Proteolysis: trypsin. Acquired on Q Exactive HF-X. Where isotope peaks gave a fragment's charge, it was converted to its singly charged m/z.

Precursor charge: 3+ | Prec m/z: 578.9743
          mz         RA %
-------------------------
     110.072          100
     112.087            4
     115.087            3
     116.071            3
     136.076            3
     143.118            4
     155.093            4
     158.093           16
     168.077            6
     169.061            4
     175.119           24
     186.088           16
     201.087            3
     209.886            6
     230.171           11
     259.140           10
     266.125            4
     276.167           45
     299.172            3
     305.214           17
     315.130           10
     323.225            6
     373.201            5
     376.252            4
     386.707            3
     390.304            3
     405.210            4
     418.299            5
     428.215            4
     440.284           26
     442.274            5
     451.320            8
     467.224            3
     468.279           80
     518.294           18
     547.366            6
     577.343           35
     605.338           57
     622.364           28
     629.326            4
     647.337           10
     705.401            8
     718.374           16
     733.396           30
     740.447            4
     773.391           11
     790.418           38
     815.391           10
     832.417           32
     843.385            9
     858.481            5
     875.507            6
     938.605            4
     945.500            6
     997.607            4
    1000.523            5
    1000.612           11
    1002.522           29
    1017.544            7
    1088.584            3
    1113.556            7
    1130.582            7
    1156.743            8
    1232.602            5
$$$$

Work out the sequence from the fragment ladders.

The precursor has m/z 578.9743 and charge 3+, which gives a neutral mass of 1733.901 Da.

From a start of water plus a proton (19.018), the y ions read from the C-terminal end:
y1 175.119: +156.101 = R
y2 276.167: +101.048 = T
y3 405.210: +129.043 = E
y4 518.294: +113.084 = L/I
y5 647.337: +129.043 = E
y6 718.374: +71.037 = A
y7 832.417: +114.043 = N
y8 945.500: +113.083 = L/I
y9 1002.522: +57.022 = G
y10 1130.582: +128.060 = Q
Last y ion to MH+: 604.33 = a gap that may be H + Y, or N + W, after taking off the terminal +304.21 (this step gives no order)

b-ion ladder, read starting at the N-terminus, from a single proton (1.007):
b1 468.279: +467.272 = Y with the terminal +304.21
b2 605.338: +137.059 = H
b3 733.396: +128.058 = Q
b4 790.418: +57.022 = G
b6 1017.544: +227.126 = a gap that may be A + R, or L/I + N, or Q + V (this step gives no order)
b7 1088.584: +71.040 = A

Peptide matched to the spectrum: [TMTpro]-YHQGINAEIETR, computed mass 1733.902 Da. The mass differences alone cannot distinguish L from I.

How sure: 0.99
Explained peaks:
110.072  imm H
112.087  imm R-NH3
136.076  imm Y
158.093  y1-NH3
175.119  y1
186.088  internal QG
201.087  internal AE
259.140  y2-NH3
266.125  internal HQ
276.167  y2
299.172  internal QGI
305.214  tag ion
315.130  internal NAE
386.707  b4-H2O(2+)
405.210  y3
428.215  internal INAE
440.284  a1
468.279  b1
518.294  y4
577.343  a2
605.338  b2
629.326  y5-H2O
647.337  y5
705.401  a3
718.374  y6
733.396  b3
773.391  b4-NH3
790.418  b4
815.391  y7-NH3
832.417  y7
945.500  y8
1000.523  b6-NH3
1002.522  y9
1017.544  b6
1088.584  b7
1113.556  y10-NH3
1130.582  y10